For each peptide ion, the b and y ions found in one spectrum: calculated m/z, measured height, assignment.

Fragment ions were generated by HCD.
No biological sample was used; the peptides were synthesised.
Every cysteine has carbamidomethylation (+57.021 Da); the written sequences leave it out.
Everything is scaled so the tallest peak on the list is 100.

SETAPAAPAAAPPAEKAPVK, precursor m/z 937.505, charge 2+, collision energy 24
217.082/4 <b2>
318.130/6 <b3>
343.234/8 <y3>
389.167/9 <b4>
414.271/3 <y4>
486.219/2 <b5>
542.366/3 <y5>
557.257/9 <b6>
623.861/11 <y13^2+>
628.294/45 <b7>
659.380/7 <y14^2+>
725.346/2 <b8>
743.425/79 <y16^2+>
778.943/9 <y17^2+>
796.384/2 <b9>
829.467/7 <y18^2+>
839.499/1 <y8>
864.452/1 <b19^2+>
867.421/5 <b10>
936.551/45 <y9>
1007.588/10 <y10>
1078.625/6 <y11>
1149.663/3 <y12>
1246.715/100 <y13>
1317.753/7 <y14>
1388.790/3 <y15>
1485.842/13 <y16>
1531.775/2 <b17>

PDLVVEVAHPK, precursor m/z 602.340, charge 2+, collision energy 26
147.113/26 <y1>
213.087/59 <b2>
244.166/47 <y2>
326.171/92 <b3>
381.224/17 <y3>
425.239/57 <b4>
452.262/15 <y4>
496.300/13 <y9^2+>
524.308/18 <b5>
551.330/23 <y5>
653.350/16 <b6>
680.373/53 <y6>
752.419/10 <b7>
779.441/100 <y7>
823.456/13 <b8>
878.509/40 <y8>
960.515/35 <b9>
991.594/18 <y9>
1106.620/11 <y10>

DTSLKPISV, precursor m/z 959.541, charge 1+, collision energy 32
205.118/10 <y2>
217.082/27 <b2>
304.114/100 <b3>
415.255/68 <y4>
417.198/41 <b4>
543.350/51 <y5>
545.293/15 <b5>
642.346/37 <b6>
656.434/7 <y6>
755.430/24 <b7>
842.462/15 <b8>